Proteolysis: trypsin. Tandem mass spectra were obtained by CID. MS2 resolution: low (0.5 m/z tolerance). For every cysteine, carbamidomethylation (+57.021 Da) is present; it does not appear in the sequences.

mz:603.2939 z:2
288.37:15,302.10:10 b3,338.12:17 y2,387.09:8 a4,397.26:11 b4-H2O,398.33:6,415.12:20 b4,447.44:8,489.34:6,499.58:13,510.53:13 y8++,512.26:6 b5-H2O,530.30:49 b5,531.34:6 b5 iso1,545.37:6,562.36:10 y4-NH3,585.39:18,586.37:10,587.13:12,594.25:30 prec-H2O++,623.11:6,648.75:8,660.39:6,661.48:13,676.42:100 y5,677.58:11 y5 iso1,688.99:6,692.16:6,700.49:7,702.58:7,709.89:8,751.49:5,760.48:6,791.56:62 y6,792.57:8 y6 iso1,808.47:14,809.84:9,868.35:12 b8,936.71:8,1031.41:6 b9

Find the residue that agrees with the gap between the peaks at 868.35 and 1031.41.
Delta = 163.06; match: tyrosine (Y) (residue mass 163.06).

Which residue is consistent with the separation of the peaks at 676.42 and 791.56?
The two peaks differ by 115.14; this matches aspartate (D), residue mass 115.03.

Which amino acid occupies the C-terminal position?
Arginine (R)

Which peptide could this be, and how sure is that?
- ADDLDPLQYR (0.99)

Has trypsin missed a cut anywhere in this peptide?
The peptide contains none.

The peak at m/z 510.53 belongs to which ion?
Peak at m/z 510.53, assigned y8++: the last 8 residues (DLDPLQYR), charge 2+.

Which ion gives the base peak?
Ion: y5. m/z: 676.42. Corresponds to the last 5 residues (PLQYR), charge 1+.

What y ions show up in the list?
y2, y5, y6 and y8.